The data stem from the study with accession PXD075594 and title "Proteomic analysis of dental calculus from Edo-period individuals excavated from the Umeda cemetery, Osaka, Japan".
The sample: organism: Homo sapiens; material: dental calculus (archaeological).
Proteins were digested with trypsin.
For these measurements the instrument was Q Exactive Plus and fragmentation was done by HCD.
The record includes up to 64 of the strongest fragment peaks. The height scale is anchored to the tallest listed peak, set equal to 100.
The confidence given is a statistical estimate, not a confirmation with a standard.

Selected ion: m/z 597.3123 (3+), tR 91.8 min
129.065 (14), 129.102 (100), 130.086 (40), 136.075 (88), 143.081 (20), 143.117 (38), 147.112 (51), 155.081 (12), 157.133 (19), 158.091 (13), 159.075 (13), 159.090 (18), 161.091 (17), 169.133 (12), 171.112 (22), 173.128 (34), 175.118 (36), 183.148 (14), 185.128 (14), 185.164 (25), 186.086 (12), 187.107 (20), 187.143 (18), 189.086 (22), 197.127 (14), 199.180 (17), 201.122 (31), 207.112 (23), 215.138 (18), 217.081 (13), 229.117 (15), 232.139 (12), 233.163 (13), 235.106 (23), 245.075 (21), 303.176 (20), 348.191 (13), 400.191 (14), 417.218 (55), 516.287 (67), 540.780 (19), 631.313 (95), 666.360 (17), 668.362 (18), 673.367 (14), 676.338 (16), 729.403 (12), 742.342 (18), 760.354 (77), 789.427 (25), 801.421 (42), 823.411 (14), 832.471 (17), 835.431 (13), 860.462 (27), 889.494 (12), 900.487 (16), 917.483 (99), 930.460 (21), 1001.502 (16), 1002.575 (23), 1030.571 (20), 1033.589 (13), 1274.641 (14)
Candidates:
#1 STSLRMLAGLEDVNAGR	firm, 99%
Mods: none
Error: -0.1 ppm
Intensity explained: 59%
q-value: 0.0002
Order not fixed by the main ion series: S1-T2, S3-M6
Peak assignments: [(175.118, "y1"), (232.139, "y2"), (303.176, "y3"), (417.218, "y4"), (516.287, "y5"), (631.313, "y6"), (760.354, "y7"), (930.460, "y9"), (1001.502, "y10"), (801.421, "y15++"), (189.086, "b2"), (676.338, "b6"), (789.427, "b7"), (860.462, "b8"), (917.483, "b9"), (1030.571, "b10"), (1274.641, "b12"), (158.091, "y1-NH3"), (400.191, "y4-NH3"), (742.342, "y7-H2O"), (161.091, "a2"), (832.471, "a8"), (889.494, "a9"), (1002.575, "a10"), (129.065, "int AG"), (143.117, "int GL-CO"), (157.133, "int LA-CO"), (171.112, "int GL"), (173.128, "int SL-CO"), (185.128, "int LA"), (186.086, "int NA"), (201.122, "int SL"), (217.081, "int ED-CO"), (245.075, "int ED")]